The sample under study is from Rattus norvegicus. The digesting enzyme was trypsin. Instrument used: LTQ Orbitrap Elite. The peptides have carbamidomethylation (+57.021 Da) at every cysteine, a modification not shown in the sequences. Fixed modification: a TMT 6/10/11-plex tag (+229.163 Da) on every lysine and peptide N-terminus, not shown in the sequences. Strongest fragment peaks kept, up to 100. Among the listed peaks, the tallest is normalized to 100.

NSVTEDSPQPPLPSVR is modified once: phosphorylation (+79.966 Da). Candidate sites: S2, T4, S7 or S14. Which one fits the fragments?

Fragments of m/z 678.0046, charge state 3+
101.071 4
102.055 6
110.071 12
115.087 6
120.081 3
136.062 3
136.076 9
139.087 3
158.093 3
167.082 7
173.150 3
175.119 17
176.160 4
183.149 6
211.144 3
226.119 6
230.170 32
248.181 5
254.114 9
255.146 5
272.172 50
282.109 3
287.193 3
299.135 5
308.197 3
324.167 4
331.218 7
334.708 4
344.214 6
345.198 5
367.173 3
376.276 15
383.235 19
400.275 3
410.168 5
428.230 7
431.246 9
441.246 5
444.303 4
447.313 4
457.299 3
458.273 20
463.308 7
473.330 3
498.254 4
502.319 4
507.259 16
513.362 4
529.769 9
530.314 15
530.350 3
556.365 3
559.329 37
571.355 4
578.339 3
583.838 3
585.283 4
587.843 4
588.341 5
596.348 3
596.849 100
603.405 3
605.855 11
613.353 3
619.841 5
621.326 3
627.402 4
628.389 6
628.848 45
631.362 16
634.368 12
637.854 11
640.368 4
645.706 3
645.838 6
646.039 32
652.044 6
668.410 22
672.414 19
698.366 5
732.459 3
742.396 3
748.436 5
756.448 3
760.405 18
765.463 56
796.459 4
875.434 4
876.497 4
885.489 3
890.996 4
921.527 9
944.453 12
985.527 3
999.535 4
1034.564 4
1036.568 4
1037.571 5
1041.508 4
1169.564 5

With the modification at S7, the peptide reads NSVTEDS[Phospho]PQPPLPSVR. S7 accounts for b4 at 631.362, b5 at 760.405 and b6 at 875.434, which T4 cannot do. There is a fit between b3 at 530.314, b4 at 631.362 and b5 at 760.405 and S7, and none between b3 at 530.314, b4 at 631.362 and b5 at 760.405 and S2. The observation of y4 at 458.273, y6 at 668.410 and y7 at 765.463 is consistent with S7 and inconsistent with S14.

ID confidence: 99%
Matched peaks: 765.463 -> y7; 230.170 -> tag ion; 668.410 -> y6; 458.273 -> y4; 383.235 -> y7^2; 760.405 -> b5; 175.119 -> y1; 631.362 -> b4; 530.314 -> b3; 944.453 -> b7-H3PO4; 431.246 -> b2; 102.055 -> imm E; 344.214 -> b1; 441.246 -> y4-NH3; 748.436 -> y7-NH3; 1169.564 -> b9-H3PO4; 876.497 -> y8-NH3; 502.319 -> a3; 1041.508 -> b8-H3PO4; 571.355 -> y5; 875.434 -> b6; 101.071 -> imm Q; 334.708 -> y6^2; 613.353 -> b4-H2O; 308.197 -> int(PPL); 158.093 -> y1-NH3; 742.396 -> b5-H2O